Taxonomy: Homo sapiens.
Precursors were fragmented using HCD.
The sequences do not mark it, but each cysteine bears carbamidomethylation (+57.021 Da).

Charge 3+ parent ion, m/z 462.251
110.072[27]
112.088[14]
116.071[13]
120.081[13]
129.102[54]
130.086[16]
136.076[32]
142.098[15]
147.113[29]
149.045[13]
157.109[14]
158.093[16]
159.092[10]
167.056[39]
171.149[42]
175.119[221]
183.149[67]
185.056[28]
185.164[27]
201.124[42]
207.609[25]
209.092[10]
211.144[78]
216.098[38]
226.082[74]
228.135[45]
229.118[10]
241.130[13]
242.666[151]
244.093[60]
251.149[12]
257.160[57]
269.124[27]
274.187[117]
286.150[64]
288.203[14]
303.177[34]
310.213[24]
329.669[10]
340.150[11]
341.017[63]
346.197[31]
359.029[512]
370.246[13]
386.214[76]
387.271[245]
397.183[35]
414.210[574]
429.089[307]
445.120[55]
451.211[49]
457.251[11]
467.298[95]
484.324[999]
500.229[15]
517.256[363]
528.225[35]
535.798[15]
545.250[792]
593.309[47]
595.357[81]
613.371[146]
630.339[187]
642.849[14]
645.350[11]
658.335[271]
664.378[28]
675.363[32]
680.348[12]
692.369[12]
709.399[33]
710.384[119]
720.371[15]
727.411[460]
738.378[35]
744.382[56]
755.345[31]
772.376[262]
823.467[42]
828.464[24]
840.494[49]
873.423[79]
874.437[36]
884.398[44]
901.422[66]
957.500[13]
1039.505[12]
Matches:
- REQMLNEPLVR (firm)
Mods: none | Chemical formula: C58H101N19O18S | Matched intensity: 78% | Cleavages seen: 9 of 10 | Source protein: Gigaxonin (GAN, Q9H2C0) | Position in protein: 232-242 | Taxon: Homo sapiens | Measured neutral mass: 1383.731 Da | Order not shown by the fragments: R1-E2
Ions assigned: 112.088: imm. R-NH3, 157.109: y1-H2O, 158.093: y1-NH3, 175.119: y1, 183.149: internal-PL-CO, 207.609: b3²⁺, 211.144: internal-PL, 216.098: internal-NE-CO, 226.082: internal-NE-H2O, 228.135: internal-LN, 242.666: y4²⁺, 244.093: internal-NE, 257.160: y2-NH3, 269.124: b2-NH3, 274.187: y2, 286.150: b2, 310.213: internal-PLV, 329.669: b5²⁺, 370.246: y3-NH3, 386.214: a3, 387.271: y3, 397.183: b3-NH3, 414.210: b3, 451.211: b7²⁺, 467.298: y4-NH3, 484.324: y4, 517.256: a4, 528.225: b4-NH3, 545.250: b4, 595.357: y5-H2O, 613.371: y5, 630.339: a5, 658.335: b5, 709.399: y6-H2O, 710.384: y6-NH3, 727.411: y6, 744.382: a6, 755.345: b6-NH3, 772.376: b6, 823.467: y7-NH3, 840.494: y7, 873.423: a7, 884.398: b7-NH3, 901.422: b7